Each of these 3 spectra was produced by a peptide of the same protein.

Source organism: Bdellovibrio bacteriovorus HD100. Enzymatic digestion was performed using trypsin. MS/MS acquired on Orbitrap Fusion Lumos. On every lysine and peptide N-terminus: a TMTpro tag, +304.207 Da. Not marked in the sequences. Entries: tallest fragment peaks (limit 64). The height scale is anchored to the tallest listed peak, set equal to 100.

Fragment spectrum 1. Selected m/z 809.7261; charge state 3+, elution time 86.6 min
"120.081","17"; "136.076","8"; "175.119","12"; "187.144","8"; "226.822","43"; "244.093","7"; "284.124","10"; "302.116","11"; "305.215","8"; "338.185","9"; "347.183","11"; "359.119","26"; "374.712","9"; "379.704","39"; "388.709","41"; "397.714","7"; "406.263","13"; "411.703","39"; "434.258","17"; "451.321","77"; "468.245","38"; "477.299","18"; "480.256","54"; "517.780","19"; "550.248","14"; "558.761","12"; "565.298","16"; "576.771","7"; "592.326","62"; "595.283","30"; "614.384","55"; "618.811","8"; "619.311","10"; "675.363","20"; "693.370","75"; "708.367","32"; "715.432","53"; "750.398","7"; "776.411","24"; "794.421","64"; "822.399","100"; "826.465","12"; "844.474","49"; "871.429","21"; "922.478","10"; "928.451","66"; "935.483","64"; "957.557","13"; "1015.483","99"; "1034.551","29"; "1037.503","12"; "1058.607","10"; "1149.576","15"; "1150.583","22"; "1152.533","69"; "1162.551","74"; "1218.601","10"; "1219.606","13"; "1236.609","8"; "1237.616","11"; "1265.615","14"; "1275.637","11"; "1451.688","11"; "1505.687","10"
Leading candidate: TADTTQDDLFSGYLDSFAR
Confidence in the match: very strong, 99%
Matched peaks: 120.081 [Imm-F], 136.076 [Imm-Y], 175.119 [y1], 244.093 [internal QD], 305.215 [tag ion], 359.119 [internal QDD], 406.263 [b1], 477.299 [b2], 480.256 [y4], 592.326 [b3], 595.283 [y5], 675.363 [b4-H2O], 693.370 [b4], 708.367 [y6], 776.411 [b5-H2O], 794.421 [b5], 871.429 [y7], 922.478 [b6], 928.451 [y8], 1015.483 [y9], 1037.503 [b7], 1152.533 [b8], 1162.551 [y10], 1237.616 [a9], 1265.615 [b9], 1275.637 [y11], 1505.687 [y13]
Further peaks fit a co-eluting peptide: EMQEIVDSMTIETYK (3+), giving 451.321 [y1], 565.298 [b2], 614.384 [y2], 715.432 [y3], 822.399 [b4], 844.474 [y4], 935.483 [b5], 957.557 [y5], 1034.551 [b6], 1058.607 [y6], 1149.576 [b7], 1236.609 [b8]

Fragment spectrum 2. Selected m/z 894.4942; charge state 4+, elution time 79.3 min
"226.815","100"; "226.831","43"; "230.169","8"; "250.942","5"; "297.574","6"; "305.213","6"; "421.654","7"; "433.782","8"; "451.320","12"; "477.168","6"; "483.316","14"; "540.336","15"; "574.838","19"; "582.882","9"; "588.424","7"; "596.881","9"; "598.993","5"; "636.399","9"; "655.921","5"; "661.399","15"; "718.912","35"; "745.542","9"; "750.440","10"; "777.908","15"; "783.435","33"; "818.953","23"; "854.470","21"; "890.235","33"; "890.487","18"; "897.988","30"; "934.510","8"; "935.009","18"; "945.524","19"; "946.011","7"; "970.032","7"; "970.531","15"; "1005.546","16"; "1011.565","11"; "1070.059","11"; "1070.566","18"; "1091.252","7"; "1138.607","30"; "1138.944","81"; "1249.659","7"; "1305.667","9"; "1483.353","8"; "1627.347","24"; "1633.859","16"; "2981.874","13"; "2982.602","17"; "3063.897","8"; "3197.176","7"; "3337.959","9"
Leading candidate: EKVNLEDEAASIIYQDREINGQK
Confidence in the match: very strong, 99%
Matched peaks: 305.213 [tag ion], 433.782 [b2++], 451.320 [y1], 483.316 [b3++], 540.336 [b4++], 574.838 [y7++], 596.881 [b5++], 636.399 [y3], 661.399 [b6++], 718.912 [b7++], 750.440 [y4], 777.908 [y10++], 783.435 [b8++], 818.953 [b9++], 854.470 [b10++], 890.235 [precursor-NH3++++], 890.487 [precursor-NH3++++ isotope], 897.988 [b11++], 934.510 [y13++], 945.524 [b12-H2O++], 946.011 [b12-NH3++], 970.032 [y14++], 970.531 [y14++ isotope], 1005.546 [y15++], 1070.059 [y16++], 1070.566 [y16++ isotope], 1305.667 [y20++]

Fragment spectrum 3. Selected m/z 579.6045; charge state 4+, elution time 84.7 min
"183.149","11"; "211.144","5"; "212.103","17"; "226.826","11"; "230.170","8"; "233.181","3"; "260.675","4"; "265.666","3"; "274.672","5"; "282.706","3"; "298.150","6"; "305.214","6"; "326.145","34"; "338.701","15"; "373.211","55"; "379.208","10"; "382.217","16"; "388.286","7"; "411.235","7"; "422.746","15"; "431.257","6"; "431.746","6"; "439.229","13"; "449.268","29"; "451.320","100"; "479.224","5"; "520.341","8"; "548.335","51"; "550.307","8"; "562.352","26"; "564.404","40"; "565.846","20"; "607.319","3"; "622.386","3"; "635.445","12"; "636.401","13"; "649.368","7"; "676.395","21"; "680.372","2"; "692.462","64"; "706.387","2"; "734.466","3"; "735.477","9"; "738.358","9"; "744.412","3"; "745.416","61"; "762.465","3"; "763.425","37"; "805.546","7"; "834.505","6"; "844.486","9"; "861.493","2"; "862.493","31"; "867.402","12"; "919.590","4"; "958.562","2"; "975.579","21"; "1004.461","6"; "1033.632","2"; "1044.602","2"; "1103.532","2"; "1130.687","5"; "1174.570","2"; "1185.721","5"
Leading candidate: GSVQSVLPIPNNLGAIK
Confidence in the match: very strong, 99%
Matched peaks: 183.149 [internal LP-CO], 211.144 [internal LP], 212.103 [internal PN], 282.706 [y2++], 305.214 [tag ion], 326.145 [internal PNN], 431.257 [b2-H2O], 439.229 [internal IPNN], 449.268 [b2], 451.320 [y1], 520.341 [a3], 548.335 [b3], 564.404 [y2], 565.846 [y8++], 622.386 [y9++], 635.445 [y3], 649.368 [internal PIPNNL], 676.395 [b4], 692.462 [y4], 745.416 [b5-H2O], 763.425 [b5], 805.546 [y5], 834.505 [a6], 844.486 [b6-H2O], 862.493 [b6], 919.590 [y6], 975.579 [b7], 1033.632 [y7], 1130.687 [y8], 1185.721 [b9]

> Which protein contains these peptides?
Tail-specific protease (prc, Q6MP94).

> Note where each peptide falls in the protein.
TADTTQDDLFSGYLDSFAR (193-211), EKVNLEDEAASIIYQDREINGQK (328-350), GSVQSVLPIPNNLGAIK (484-500).

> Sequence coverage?
59/673 residues (9%).